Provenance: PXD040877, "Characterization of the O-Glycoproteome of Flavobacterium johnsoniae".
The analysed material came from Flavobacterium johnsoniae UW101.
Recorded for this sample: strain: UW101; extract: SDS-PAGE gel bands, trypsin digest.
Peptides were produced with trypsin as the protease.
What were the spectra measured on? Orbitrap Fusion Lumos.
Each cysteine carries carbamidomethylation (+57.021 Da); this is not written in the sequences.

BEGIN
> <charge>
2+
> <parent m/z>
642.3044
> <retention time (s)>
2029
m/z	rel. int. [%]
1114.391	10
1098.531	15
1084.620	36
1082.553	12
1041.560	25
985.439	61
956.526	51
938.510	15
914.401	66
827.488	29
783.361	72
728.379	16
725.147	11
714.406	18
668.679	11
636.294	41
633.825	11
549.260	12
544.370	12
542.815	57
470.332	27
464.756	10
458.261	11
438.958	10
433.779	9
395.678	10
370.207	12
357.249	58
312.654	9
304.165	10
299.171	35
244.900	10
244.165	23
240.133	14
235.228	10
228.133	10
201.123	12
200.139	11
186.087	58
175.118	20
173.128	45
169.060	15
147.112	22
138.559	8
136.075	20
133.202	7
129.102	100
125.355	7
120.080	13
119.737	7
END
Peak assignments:
175.12  y(1) +R
549.26  y(5)
636.29  y(6) +S
783.36  y(7) +F
914.40  y(8) +M
985.44  y(9) +A
1098.53  y(10) +L
186.09  b(2) +AN
299.17  b(3) +L
370.21  b(4) +A
169.06  b(2)-NH3
120.08  Imm-F
Peptide call: ANLAMFSASSER (almost certain)
Matched intensity: 35% | Backbone bonds with an ion: 7 of 11 | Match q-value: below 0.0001 | Organism: Flavobacterium johnsoniae | Order not shown by the fragments: A1-N2, A8-E11